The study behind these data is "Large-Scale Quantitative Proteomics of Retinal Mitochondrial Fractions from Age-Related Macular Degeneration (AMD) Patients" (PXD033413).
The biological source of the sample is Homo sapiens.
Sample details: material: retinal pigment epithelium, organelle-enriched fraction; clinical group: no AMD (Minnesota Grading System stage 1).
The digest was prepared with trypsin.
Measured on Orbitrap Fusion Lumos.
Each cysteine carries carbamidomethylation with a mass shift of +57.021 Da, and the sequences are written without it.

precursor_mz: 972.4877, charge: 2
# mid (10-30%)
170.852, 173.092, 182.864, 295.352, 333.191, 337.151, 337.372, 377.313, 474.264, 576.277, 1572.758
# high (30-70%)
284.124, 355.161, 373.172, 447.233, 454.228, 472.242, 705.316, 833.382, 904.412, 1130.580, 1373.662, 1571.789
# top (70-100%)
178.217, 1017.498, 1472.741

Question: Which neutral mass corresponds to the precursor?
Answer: 1942.961 Da, the result of (m/z minus 1.00728) times 2.

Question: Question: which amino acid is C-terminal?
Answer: K = lysine.

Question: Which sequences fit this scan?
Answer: EATAVVDQILAQEENWK
Probability: 0.99

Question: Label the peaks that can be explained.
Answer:
173.092: a2
284.124: b3-H2O
333.191: y2
355.161: b4-H2O
373.172: b4
447.233: y3
454.228: b5-H2O
472.242: b5
576.277: y4
705.316: y5
833.382: y6
904.412: y7
1017.498: y8
1130.580: y9
1373.662: y11
1472.741: y12
1571.789: y13